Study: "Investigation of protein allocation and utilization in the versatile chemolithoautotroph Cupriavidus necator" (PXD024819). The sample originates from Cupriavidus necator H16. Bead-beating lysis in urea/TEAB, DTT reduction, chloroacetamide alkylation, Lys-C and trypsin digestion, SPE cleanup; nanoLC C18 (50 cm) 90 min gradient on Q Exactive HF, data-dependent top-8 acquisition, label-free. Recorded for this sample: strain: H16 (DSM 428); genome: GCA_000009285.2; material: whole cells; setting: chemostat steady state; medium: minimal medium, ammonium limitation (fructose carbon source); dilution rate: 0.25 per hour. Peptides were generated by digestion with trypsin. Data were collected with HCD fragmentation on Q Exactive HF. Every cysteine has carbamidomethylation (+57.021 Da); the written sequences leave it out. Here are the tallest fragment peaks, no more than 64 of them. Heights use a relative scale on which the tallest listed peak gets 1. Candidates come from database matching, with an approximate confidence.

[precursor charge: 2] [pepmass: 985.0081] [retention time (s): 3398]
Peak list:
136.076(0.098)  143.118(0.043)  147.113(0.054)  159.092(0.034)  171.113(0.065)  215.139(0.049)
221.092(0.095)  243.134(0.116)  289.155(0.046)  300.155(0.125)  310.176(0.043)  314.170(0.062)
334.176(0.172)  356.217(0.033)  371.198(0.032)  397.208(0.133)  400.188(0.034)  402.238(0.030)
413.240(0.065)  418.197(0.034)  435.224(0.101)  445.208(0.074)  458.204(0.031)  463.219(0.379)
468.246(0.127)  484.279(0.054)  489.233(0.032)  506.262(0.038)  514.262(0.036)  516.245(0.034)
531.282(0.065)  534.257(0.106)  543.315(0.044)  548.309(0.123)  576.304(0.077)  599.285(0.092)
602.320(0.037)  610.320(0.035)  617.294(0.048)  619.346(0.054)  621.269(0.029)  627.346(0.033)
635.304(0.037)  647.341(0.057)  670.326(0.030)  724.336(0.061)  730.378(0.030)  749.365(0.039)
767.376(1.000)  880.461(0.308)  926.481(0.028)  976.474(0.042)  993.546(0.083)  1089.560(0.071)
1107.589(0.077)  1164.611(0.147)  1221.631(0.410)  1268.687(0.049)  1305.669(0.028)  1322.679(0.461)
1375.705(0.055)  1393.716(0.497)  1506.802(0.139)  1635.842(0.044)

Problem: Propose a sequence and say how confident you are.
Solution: YGIEIATGGNILPAMASYK, secure, 99%

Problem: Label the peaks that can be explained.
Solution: y1 (147.11) | y2 (310.18) | y3 (397.21) | y4 (468.25) | y5 (599.29) | y6 (670.33) | y7 (767.38) | y8 (880.46) | y9 (993.55) | y10 (1107.59) | y11 (1164.61) | y12 (1221.63) | y13 (1322.68) | y14 (1393.72) | y15 (1506.80) | y16 (1635.84) | b2 (221.09) | b3 (334.18) | b4 (463.22) | b5 (576.30) | b6 (647.34) | b10 (976.47) | b11 (1089.56) | y7-H2O (749.37) | y12-H2O++ (602.32) | y14-H2O (1375.71) | b4-H2O (445.21) | b7-H2O (730.38) | a4 (435.22) | a5 (548.31) | a6 (619.35) | internal-GI-CO (143.12) | internal-GI (171.11) | internal-IE-CO (215.14) | internal-IE (243.13) | internal-GIE (300.16) | internal-EIA (314.17) | internal-IEI (356.22) | internal-GIEI (413.24) | internal-PAMAS (458.20) | internal-PAMASY (621.27) | Y immonium (136.08)

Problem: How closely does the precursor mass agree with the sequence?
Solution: Theoretical m/z 985.0086; mass error -0.5 ppm.

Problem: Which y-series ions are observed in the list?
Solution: y1, y2, y3, y4, y5, y6, y7, y8, y9, y10, y11, y12, y13, y14, y15 and y16.

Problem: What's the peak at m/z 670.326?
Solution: That's y6 at m/z 670.326, in other words the last 6 residues (AMASYK), charge 1+.